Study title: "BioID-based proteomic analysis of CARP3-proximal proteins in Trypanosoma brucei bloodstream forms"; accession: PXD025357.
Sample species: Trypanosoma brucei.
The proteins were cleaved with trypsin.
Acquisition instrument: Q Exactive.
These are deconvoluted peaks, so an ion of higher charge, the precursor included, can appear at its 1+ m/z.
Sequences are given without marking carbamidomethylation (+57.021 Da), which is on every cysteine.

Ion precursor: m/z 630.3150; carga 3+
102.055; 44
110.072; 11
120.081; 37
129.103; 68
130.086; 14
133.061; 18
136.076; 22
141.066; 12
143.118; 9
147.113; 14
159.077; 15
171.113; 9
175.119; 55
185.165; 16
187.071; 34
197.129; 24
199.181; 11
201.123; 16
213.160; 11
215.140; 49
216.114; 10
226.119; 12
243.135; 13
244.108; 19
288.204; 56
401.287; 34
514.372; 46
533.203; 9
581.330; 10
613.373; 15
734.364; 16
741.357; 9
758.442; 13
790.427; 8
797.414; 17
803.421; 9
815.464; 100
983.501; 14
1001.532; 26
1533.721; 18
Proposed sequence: ELIKDCEGEGEDLLLR
Reliability: 0.99
PTMs: only the fixed ones
Precursor error: -0.9 ppm
Matched intensity: 56%
Bonds covered: 9 of 15
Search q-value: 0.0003
Residues whose order the peaks leave open: E1-L2, K4-E7, G8-E9, E11-D12
Fragment matches:
| m/z | ion |
|---|---|
| 102.055 | a1 |
| 159.077 | internal EG-CO |
| 175.119 | y1 |
| 187.071 | internal EG |
| 215.140 | a2 |
| 243.135 | b2 |
| 288.204 | y2 |
| 401.287 | y3 |
| 514.372 | y4 |
| 533.203 | internal KDCE |
| 581.330 | b5-H2O |
| 741.357 | b6-H2O |
| 758.442 | y6 |
| 815.464 | y7 |
| 1001.532 | y9 |
| 1533.721 | y13 |